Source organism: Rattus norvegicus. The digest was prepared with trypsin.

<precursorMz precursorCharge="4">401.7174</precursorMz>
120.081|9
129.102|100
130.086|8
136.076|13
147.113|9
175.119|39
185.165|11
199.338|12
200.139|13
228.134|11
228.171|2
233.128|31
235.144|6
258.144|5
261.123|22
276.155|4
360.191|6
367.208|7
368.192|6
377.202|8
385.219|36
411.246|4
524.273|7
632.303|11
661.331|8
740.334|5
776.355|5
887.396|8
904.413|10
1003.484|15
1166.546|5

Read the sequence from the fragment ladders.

Since the precursor at m/z 401.7174 has charge 4+, its neutral mass is 1602.840 Da.

y series, C-terminal residue first, counted from water plus a proton (19.018):
y1 147.113: +128.095 = K
y2 276.155: +129.042 = E
y3 377.202: +101.047 = T
y4 524.273: +147.071 = F
y5 661.331: +137.058 = H
y6 776.355: +115.024 = D
y7 904.413: +128.058 = Q
y8 1003.484: +99.071 = V
y9 1166.546: +163.062 = Y
Taking the last y ion from MH+ leaves 437.30 = a stretch of undetermined residues

Together the steps give <gap 437.30>YVQDHFTEK, with each open stretch written as its mass.

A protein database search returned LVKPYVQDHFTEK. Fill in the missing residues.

LVKP accounts for the 437.30 gap (calc. 437.300).
Total: 1602.841 Da calculated, 1602.840 Da from the precursor.

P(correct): 99%
Annotation: 129.102 is y1-H2O; 1003.484 is y8; 136.076 is Imm-Y; 632.303 is y10 2+; 185.165 is a2; 904.413 is y7; 147.113 is y1; 120.081 is Imm-F; 887.396 is y7-NH3; 130.086 is y1-NH3; 661.331 is y5; 377.202 is y3; 524.273 is y4; 360.191 is internal PYV; 776.355 is y6; 258.144 is y2-H2O; 1166.546 is y9; 740.334 is internal PYVQDH; 276.155 is y2